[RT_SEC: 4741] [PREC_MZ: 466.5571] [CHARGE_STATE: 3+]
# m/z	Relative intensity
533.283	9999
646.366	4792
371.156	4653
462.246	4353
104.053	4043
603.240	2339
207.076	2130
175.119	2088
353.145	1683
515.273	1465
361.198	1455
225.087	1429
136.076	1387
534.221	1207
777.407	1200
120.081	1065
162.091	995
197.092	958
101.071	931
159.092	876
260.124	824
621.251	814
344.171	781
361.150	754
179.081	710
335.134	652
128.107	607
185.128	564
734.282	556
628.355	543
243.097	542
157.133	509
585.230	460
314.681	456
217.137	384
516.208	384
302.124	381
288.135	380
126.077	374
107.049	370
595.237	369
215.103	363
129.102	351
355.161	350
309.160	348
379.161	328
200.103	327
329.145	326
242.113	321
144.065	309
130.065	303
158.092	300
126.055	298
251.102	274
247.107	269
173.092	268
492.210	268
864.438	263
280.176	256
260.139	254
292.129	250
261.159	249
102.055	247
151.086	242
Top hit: (ac)-EAQYSMLATWR
Certainty: almost certain
Competing matches: -
Modifications: acetylation on the N-terminus
Elemental formula: C62H92N16O19S
Mass error: +3.5 ppm
Cleavages seen: 9 of 10
Source protein: Tumor necrosis factor receptor superfamily member 1A (TNFRSF1A, P19438)
Position in protein: 398-408
Species: Homo sapiens
Ions assigned:
  101.071 imm. Q
  102.055 imm. E
  104.053 imm. M
  136.076 imm. Y
  144.065 a1
  157.133 int(LA-CO)
  158.092 y1-NH3
  159.092 imm. W
  173.092 int(AT)
  175.119 y1
  185.128 int(LA)
  200.103 int(AQ)
  215.103 a2
  225.087 b2-H2O
  243.097 b2
  251.102 int(YS)
  260.139 int(TW-CO)
  288.135 int(TW)
  292.129 int(QY)
  314.681 y5-H2O^2+
  344.171 y2-NH3
  353.145 b3-H2O
  361.150 int(QYS-H2O)
  361.198 y2
  371.156 b3
  379.161 int(QYS)
  462.246 y3
  515.273 y4-H2O
  516.208 b4-H2O
  533.283 y4
  534.221 b4
  603.240 b5-H2O
  621.251 b5
  628.355 y5-H2O
  646.366 y5
  734.282 b6-H2O
  777.407 y6
  864.438 y7

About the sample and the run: Biological source: Homo sapiens. The study maps TNF-alpha signaling in A549 human lung carcinoma cells using SILAC-based quantitative proteomics: a phosphoproteome time course, ubiquitin remnant (diGly) profiling after 5 and 15 min TNF-alpha, and temporal pull-downs of the FLAG-TNF receptor signaling complex. A further SILAC pull-down compares the complex after SPATA2 knockdown with control siRNA. Each run holds a mix of SILAC-labelled conditions. SILAC-labelled A549 cells stimulated with TNF-alpha; tryptic digests enriched for phosphopeptides (TiO2) or diGly peptides (anti-K-GG, SCX fractions); FLAG-TNF receptor complex pull-downs separated by SDS-PAGE with in-gel digestion; LC-MS/MS on Q Exactive. Recorded for this sample: strain: A549; material: cells; treatment: TNF-alpha; extract: FLAG-TNF receptor complex pull-down, in-gel digestion; method: SILAC labelling; fraction: 6. The sample was digested using trypsin. Acquired with HCD fragmentation.